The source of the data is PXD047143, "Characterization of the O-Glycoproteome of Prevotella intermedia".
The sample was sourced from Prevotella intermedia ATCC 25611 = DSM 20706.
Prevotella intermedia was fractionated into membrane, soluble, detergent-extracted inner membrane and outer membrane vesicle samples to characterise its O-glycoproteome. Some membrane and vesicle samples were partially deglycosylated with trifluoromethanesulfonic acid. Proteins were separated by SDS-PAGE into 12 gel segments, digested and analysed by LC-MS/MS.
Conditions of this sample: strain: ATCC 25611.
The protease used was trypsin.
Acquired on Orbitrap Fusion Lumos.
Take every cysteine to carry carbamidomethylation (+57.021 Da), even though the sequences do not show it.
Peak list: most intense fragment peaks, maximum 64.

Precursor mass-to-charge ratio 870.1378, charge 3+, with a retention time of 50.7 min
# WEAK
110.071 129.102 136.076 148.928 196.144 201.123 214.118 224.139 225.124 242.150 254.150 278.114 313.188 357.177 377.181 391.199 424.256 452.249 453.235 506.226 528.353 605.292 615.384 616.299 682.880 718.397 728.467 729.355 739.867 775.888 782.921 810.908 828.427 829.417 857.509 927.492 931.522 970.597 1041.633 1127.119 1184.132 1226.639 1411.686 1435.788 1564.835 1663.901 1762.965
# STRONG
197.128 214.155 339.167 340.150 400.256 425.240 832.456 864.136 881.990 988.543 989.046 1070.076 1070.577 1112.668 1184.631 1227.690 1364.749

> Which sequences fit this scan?
1. QLDIYNVVVEAHDAALELSKPGVK	firm

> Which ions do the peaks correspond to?
110.07: immonium H; 129.10: y1-18; 136.08: immonium Y; 201.12: LS internal; 214.12: NV internal; 214.16: a2; 224.14: b2-18; 225.12: b2-17; 242.15: b2; 254.15: PGV internal; 278.11: YN internal; 313.19: NVV internal; 339.17: b3-18; 340.15: b3-17; 357.18: b3; 377.18: YNV internal; 391.20: IYN internal; 400.26: y4; 452.25: b4-18; 453.24: b4-17; 506.23: DIYN internal; 528.35: y5; 615.38: y6; 616.30: b5-17; 682.88: y13^2+; 718.40: y14^2+; 728.47: y7; 729.36: b6-18; 739.87: b13-18^2+; 782.92: y15^2+; 810.91: b15-18^2+; 828.43: b7-18; 829.42: b7-17; 832.46: y16^2+; 857.51: y8; 864.14: p-18^3+; 881.99: y17^2+; 927.49: b8-18; 931.52: y18^2+; 970.60: y9; 988.54: y19^2+; 989.05: y19^2+ iso1; 1041.63: y10; 1070.08: y20^2+; 1070.58: y20^2+ iso1; 1112.67: y11; 1184.13: y22^2+; 1184.63: y22^2+ iso1; 1226.64: b11-18; 1227.69: y12; 1364.75: y13; 1435.79: y14; 1564.84: y15; 1663.90: y16; 1762.97: y17

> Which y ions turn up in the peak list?
y4, y5, y6, y7, y8, y9, y10, y11, y12, y13, y14, y15, y16, y17, y18, y19, y20 and y22.

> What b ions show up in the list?
b2 and b3.

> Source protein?
Xaa-Pro aminopeptidase (PIOMA14_I_0213, A0A0S3UGU5), residues 280 to 303; number of other genes with the same peptide: 12.